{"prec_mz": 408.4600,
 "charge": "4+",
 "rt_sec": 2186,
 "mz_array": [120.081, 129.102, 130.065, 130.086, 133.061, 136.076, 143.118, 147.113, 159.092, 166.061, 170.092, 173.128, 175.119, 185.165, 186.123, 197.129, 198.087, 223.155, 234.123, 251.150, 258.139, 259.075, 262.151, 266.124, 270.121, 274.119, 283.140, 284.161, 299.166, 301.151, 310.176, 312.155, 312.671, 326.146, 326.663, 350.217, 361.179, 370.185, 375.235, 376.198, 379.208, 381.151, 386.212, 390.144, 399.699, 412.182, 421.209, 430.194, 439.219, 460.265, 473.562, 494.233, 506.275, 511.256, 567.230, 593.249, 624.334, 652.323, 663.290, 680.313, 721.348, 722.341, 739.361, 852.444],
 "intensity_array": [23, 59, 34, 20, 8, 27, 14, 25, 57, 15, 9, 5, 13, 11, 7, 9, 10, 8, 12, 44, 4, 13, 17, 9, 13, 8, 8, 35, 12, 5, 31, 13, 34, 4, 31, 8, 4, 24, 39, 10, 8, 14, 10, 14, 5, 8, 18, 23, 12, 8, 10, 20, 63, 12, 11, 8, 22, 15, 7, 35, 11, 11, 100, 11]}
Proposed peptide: VLHQDWLN[+0.9840]GKEYK 99%
Stretches of unproven order: Q4-W6
Fragment assignments:
- y1, 147.113
- y2, 310.176
- y3, 439.219
- y4++, 284.161
- y5, 624.334
- y5++, 312.671
- y6, 739.361
- y6++, 370.185
- y7, 852.444
- y11+++, 473.562
- y12+++, 511.256
- b3, 350.217
- y1-H2O, 129.102
- y1-NH3, 130.086
- y3-H2O, 421.209
- y6-H2O, 721.348
- y6-NH3, 722.341
- y6-H2O++, 361.179
- b4-H2O, 460.265
- b11-H2O++, 652.323
- a2, 185.165
- internal GK, 186.123
- internal LH-CO, 223.155
- internal LH, 251.150
- internal HQ, 266.124
- internal N[+0.9840]GK, 301.151
- internal LHQ, 379.208
- internal HQD, 381.151
- internal N[+0.9840]GKE, 430.194
- internal LHQD, 494.233
- internal HQDW, 567.230
- immonium Y, 136.076
- immonium W, 159.092

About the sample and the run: The sample analysed here came from Homo sapiens. MS2 fragmentation method: HCD.